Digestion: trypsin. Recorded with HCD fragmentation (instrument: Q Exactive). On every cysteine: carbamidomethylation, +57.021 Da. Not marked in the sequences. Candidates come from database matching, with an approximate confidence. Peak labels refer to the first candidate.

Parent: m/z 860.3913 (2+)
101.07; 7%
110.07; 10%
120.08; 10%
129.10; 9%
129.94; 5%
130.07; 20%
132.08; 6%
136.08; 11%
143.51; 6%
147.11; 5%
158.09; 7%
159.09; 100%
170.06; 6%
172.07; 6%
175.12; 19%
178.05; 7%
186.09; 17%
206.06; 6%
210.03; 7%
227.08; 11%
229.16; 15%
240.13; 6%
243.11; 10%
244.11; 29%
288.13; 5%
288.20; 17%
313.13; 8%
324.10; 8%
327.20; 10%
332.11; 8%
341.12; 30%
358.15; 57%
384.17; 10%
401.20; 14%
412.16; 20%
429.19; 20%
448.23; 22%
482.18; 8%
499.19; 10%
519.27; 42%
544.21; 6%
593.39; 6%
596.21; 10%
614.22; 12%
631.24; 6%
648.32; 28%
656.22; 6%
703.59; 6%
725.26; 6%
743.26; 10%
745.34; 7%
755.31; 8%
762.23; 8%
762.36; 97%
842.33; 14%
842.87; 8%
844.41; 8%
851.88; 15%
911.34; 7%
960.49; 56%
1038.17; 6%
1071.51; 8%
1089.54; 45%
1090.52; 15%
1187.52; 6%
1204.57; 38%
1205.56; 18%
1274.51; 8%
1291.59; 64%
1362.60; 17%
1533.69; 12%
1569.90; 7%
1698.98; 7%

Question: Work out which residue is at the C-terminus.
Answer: It is arginine (R).

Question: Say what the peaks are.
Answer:
y1-NH3: 158.09
imm. W: 159.09
internal GN: 172.07
y1: 175.12
internal NA: 186.09
internal GNA: 243.11
b2: 244.11
y2: 288.20
internal SDE: 332.11
b3-NH3: 341.12
b3: 358.15
a4: 401.20
b4-NH3: 412.16
b4: 429.19
y3: 448.23
b5-NH3: 499.19
y4: 519.27
b6-NH3: 614.22
b6: 631.24
y5: 648.32
b7-NH3: 743.26
y6: 762.36
b8-NH3: 842.33
y7-NH3: 844.41
precursor-NH3^2: 851.88
y8: 960.49
y9: 1089.54
y10: 1204.57
y11: 1291.59
y14: 1533.69

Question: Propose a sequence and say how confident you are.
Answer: WGNASDEVVNEACLR [0.99]